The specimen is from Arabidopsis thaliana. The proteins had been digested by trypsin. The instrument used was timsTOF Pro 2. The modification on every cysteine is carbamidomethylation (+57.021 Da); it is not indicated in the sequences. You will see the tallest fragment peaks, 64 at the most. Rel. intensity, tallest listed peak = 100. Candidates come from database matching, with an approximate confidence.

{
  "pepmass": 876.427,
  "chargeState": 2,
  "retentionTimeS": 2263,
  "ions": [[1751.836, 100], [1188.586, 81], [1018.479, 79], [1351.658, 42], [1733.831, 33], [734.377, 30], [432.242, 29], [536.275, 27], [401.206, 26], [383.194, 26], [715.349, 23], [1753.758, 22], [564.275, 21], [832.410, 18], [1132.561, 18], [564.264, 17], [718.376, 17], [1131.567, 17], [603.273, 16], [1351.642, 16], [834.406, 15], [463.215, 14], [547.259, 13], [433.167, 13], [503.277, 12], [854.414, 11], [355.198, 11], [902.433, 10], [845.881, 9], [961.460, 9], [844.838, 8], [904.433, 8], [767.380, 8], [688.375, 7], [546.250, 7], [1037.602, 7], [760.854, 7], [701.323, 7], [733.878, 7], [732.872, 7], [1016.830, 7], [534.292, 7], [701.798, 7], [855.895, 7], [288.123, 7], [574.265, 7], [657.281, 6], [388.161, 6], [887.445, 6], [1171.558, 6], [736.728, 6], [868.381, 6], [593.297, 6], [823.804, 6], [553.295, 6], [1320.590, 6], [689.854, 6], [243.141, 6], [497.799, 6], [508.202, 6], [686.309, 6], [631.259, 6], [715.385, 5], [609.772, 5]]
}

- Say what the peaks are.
  precursor at 1751.836 | y12 at 1188.586 | y10 at 1018.479 | b7 at 734.377 | y4 at 432.242 | a5 at 536.275 | b4 at 401.206 | b4-H2O at 383.194 | y8 at 832.410 | y11 13C at 1132.561 | b5 at 564.264 | y7 at 718.376 | y11 at 1131.567 | b6-H2O at 603.273 | y13 at 1351.642 | y5 at 503.277 | b9-H2O at 902.433 | y9 at 961.460 | y15-H2O++ at 767.380 | b5-H2O at 546.250 | y14++ at 732.872 | b3 at 288.123 | y12-NH3 at 1171.558 | b13 at 1320.590

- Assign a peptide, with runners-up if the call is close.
  EASLYGLGENSQAN[+0.9840]GIK (confidence 0.95)